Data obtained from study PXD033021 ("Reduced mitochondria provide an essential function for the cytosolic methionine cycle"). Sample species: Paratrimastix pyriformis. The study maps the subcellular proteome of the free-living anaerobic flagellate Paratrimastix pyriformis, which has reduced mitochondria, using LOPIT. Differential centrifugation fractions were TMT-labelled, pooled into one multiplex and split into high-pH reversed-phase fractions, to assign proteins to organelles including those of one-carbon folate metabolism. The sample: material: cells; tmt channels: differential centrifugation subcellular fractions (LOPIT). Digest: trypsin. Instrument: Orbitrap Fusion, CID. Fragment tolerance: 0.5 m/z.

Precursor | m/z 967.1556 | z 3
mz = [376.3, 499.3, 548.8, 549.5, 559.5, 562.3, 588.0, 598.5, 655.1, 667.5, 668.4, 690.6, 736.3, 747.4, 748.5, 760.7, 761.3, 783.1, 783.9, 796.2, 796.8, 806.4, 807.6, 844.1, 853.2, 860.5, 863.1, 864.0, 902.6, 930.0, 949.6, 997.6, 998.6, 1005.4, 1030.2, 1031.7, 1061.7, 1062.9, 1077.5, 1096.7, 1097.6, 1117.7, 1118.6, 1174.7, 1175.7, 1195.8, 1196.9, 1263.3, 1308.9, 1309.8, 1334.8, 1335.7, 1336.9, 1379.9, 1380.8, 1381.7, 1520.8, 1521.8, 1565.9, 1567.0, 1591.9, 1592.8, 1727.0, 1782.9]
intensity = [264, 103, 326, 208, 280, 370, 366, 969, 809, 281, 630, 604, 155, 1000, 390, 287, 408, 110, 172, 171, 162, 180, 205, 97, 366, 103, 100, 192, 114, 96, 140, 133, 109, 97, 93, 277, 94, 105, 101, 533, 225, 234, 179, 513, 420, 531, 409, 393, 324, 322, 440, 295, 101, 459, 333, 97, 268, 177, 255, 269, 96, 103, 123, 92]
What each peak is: 747.4 y4, 655.1 b10²⁺, 690.6 y3 or b11²⁺, 1096.7 b8, 1195.8 b9, 1174.7 y8, 1379.9 b11, 1334.8 y9, 1175.7 y8 iso1, 1196.9 b9 iso1, 761.3 y11²⁺, 748.5 y4 iso1, 562.3 y2, 588.0 y8²⁺, 853.2 y13²⁺, 1380.8 b11 iso1, 1308.9 b10, 1309.8 b10 iso1, 1335.7 y9 iso1, 559.5 y7²⁺, 1567.0 b13 iso1, 1520.8 y11, 376.3 y1, 1565.9 b13, 1117.7 y7, 1097.6 b8 iso1, 1118.6 y7 iso1, 1521.8 y11 iso1, 783.9 b13²⁺, 796.8 y12²⁺, 736.3 b4, 997.6 b7, 902.6 y14²⁺, 860.5 y5, 1592.8 y12 iso1, 1591.9 y12, 1782.9 b15
Possible identities:
  [TMT6plex]-EFTEFGGVVLAN[Deamidated]AC[Carbamidomethyl]GPC[Carbamidomethyl]IGQWK[TMT6plex] (uncertain)
  [TMT6plex]-EFTEFGGVVLANAC[Carbamidomethyl]GPC[Carbamidomethyl]IGQ[Deamidated]WK[TMT6plex] (outside chance)
The site of the modification is ambiguous.
Neutral mass: 2898.445 Da